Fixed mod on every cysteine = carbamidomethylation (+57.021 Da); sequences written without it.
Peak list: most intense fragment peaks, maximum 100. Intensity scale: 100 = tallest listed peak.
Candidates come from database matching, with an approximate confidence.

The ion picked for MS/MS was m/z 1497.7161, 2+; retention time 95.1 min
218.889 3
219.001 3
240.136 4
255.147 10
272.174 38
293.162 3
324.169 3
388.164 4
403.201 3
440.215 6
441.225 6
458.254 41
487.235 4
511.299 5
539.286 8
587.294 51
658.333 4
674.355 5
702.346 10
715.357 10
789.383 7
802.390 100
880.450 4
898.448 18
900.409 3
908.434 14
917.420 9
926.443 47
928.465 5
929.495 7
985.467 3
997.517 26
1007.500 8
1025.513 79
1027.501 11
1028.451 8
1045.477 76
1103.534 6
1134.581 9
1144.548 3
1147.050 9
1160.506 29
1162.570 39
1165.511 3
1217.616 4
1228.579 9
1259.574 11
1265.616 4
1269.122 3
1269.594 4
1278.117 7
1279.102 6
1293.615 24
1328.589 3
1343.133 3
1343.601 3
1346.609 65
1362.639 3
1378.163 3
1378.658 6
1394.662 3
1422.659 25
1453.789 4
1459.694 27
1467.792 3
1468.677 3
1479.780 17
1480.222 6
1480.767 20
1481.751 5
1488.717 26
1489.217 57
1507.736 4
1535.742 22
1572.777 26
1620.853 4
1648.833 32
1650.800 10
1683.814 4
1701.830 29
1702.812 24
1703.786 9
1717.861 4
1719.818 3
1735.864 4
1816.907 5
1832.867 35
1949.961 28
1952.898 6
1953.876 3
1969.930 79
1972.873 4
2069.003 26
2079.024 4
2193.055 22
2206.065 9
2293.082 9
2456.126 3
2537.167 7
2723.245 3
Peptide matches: {"(-17.03)-QKAEVYSHVHMELISVDQDSGAEWPR": "99%"}
Chemical formula: C131H196N36O43S; Precursor error: +6.6 ppm; Residues the ladder does not order: Q1-K2, A3-E4, P25-R26
Fragment annotation: {"b2": 240.136, "y2-NH3": 255.147, "y2": 272.174, "b3-H2O": 293.162, "int. SHV": 324.169, "int. YSH": 388.164, "b4": 440.215, "y3-NH3": 441.225, "y3": 458.254, "int. VYSH": 487.235, "b5": 539.286, "y4": 587.294, "y5": 658.333, "a6": 674.355, "b6": 702.346, "y6": 715.357, "b7": 789.383, "y7": 802.390, "a8": 898.448, "b8-H2O": 908.434, "y8": 917.420, "b8": 926.443, "y17^2": 985.467, "a9": 997.517, "b9-H2O": 1007.500, "b9": 1025.513, "y9-NH3": 1028.451, "y9": 1045.477, "y19^2": 1103.534, "a10": 1134.581, "b10-H2O": 1144.548, "y20^2": 1147.050, "y10": 1160.506, "b10": 1162.570, "y21^2": 1228.579, "y11": 1259.574, "a11": 1265.616, "y22-H2O^2": 1269.122, "y22-NH3^2": 1269.594, "y22^2": 1278.117, "b11": 1293.615, "y12-H2O": 1328.589, "y12": 1346.609, "y24^2": 1378.163, "y24^2+i": 1378.658, "a12": 1394.662, "b12": 1422.659, "y13": 1459.694, "p-H2O^2": 1488.717, "p-NH3^2": 1489.217, "b13": 1535.742, "y14": 1572.777, "b14": 1648.833, "y15-H2O": 1683.814, "y15": 1701.830, "b15-H2O": 1717.861, "b15": 1735.864, "b16-H2O": 1816.907, "y16": 1832.867, "b17": 1949.961, "y17-NH3": 1952.898, "y17": 1969.930, "y18": 2069.003, "b19": 2193.055, "y19": 2206.065, "y20": 2293.082, "y21": 2456.126, "b23": 2537.167, "b24": 2723.245}

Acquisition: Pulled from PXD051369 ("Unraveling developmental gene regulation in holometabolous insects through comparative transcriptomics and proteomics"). The sample is from Bombyx mori. Conditions of this sample: material: whole animal; time: egg, freshly laid (white); stage: egg. Digestion was done with trypsin. The peptide ions were fragmented by HCD; the mass spectrometer was Orbitrap Exploris 480.